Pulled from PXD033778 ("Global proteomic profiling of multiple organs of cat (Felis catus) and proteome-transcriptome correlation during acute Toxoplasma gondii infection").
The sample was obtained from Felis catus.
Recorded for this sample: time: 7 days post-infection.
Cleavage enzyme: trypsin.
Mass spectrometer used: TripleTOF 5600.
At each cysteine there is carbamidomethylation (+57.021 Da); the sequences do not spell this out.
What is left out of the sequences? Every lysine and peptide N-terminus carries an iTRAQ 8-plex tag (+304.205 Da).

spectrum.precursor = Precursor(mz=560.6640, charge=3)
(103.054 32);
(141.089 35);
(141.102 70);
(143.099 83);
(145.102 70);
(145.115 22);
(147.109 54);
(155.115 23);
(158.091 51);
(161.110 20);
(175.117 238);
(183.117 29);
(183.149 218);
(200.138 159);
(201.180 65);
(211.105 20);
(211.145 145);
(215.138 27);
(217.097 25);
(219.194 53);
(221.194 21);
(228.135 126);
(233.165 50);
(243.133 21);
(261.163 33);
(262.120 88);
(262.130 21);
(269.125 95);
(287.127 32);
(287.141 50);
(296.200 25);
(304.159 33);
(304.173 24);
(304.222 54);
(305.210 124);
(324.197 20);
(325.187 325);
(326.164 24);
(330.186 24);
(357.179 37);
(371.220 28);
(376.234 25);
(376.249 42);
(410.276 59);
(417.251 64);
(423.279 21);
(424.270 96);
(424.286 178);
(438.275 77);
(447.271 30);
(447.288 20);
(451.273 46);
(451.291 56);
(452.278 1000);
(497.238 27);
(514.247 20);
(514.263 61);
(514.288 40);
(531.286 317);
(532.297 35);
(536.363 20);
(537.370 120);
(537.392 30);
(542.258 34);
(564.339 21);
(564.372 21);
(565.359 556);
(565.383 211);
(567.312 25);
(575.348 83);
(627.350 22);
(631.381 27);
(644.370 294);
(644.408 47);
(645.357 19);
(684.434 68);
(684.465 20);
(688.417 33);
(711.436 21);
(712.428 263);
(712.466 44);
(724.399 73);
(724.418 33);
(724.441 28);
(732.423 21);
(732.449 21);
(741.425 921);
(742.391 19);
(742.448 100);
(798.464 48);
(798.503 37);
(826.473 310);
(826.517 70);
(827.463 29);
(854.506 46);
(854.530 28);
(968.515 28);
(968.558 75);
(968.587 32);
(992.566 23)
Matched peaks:
y1	175.117
y2	304.159
y3	417.251
y4	531.286
y5	644.370
y6	741.425
y6^2	371.220
y7	854.506
y8	968.558
b1	452.278
b2	565.359
b3	712.428
b4	826.473
y1-17	158.091
y4-17	514.263
y5-17	627.350
y6-17	724.399
a1	424.286
a2	537.370
a3	684.434
int. LP-28	183.149
int. NL-28	200.138
int. LP	211.145
int. IE-28	215.138
int. NL	228.135
int. IE	243.133
int. FN	262.120
int. NLP	325.187
int. PLNIE	567.312
tag ion	305.210
Proposed peptide: FLFNLPLNIER, probability 0.99
PTMs: only the fixed ones
Calculated mass: 1678.9713 Da
Precursor mass error: -0.7 ppm
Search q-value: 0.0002
Source protein: Exocyst complex component 2 (EXOC2, A0ABI8A8Z5)
Protein positions: 282-292
Organism: Felis catus
Order taken from the database: none